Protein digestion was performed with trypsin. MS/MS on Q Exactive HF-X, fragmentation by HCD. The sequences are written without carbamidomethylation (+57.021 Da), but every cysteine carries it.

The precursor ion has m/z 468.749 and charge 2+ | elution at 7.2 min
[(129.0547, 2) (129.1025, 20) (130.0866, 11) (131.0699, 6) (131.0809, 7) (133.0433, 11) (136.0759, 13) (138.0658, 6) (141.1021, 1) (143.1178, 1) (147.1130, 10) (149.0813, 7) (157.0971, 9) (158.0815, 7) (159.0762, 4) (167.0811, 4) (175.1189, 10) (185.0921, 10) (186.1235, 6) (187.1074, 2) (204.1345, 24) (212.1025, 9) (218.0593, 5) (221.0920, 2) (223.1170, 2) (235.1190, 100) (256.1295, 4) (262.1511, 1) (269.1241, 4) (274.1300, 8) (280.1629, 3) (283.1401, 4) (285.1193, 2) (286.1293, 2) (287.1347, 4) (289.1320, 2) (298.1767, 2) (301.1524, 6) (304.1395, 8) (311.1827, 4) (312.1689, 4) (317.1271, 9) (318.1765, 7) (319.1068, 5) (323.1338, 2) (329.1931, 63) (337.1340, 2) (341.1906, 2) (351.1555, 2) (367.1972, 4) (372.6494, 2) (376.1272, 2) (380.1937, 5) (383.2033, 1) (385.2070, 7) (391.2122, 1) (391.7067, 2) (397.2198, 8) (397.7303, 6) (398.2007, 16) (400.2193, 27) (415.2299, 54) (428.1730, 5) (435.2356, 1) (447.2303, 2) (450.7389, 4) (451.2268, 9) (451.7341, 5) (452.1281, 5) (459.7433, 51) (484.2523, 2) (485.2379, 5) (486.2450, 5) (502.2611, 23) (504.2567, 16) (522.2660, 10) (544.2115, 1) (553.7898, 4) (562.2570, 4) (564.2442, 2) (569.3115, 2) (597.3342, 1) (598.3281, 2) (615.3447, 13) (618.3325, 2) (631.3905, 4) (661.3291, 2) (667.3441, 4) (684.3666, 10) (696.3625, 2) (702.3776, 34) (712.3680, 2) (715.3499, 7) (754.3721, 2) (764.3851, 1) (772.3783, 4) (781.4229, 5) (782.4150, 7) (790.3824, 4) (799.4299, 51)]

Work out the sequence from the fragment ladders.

The precursor appears at m/z 468.749 with charge 2+; its neutral mass is 935.483 Da.

The y-ion series, read from the C-terminus, with a start of 19.018 (water plus a proton):
y1 147.1130: +128.0952 = K
y2 204.1345: +57.0215 = G
y3 318.1765: +114.0420 = N
y4 415.2299: +97.0534 = P
y5 502.2611: +87.0312 = S
y6 615.3447: +113.0836 = L/I
y7 702.3776: +87.0329 = S
y8 799.4299: +97.0523 = P
Spacing between the final y ion and MH+: 137.06 = H

From the N-terminus, the b series, with one proton (1.007) as its origin:
b2 235.1190: +234.1117 = perhaps A + Y, or F + S, or H + P (order unknown)
b4 435.2356: +200.1166 = perhaps L/I + S, or T + V (order unknown)
b5 522.2660: +87.0304 = S
b 790.3824: +268.1164 = perhaps H + M (order unknown)
Delta mass, final b ion to full peptide (MH+ minus water): 128.10 = K

Assigned peptide HPSLSPNGK, theoretical mass 935.482 Da. The ladders do not distinguish L from I.

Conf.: 0.99
Ion assignments: 235.1190 b2; 415.2299 y4; 459.7433 p-H2O^2+; 799.4299 y8; 702.3776 y7; 400.2193 y8^2+; 204.1345 y2; 502.2611 y5; 129.1025 y1-H2O; 504.2567 b5-H2O; 398.2007 y4-NH3; 615.3447 y6; 130.0866 y1-NH3; 684.3666 y7-H2O; 522.2660 b5; 147.1130 y1; 185.0921 internal PS; 212.1025 internal PN; 157.0971 internal PS-CO; 397.2198 y4-H2O; 304.1395 b3-H2O; 385.2070 internal PSLS; 715.3499 b7-H2O; 318.1765 y3; 186.1235 y2-H2O; 301.1524 y3-NH3; 781.4229 y8-H2O; 485.2379 y5-NH3; 772.3783 b8-H2O; 167.0811 internal PS-H2O; 790.3824 b8; 269.1241 internal PNG; 280.1629 internal PSL-H2O; 187.1074 y2-NH3; 391.7067 y8-NH3^2+; 484.2523 y5-H2O; 298.1767 internal PSL; 435.2356 b4; 391.2122 y8-H2O^2+; 597.3342 y6-H2O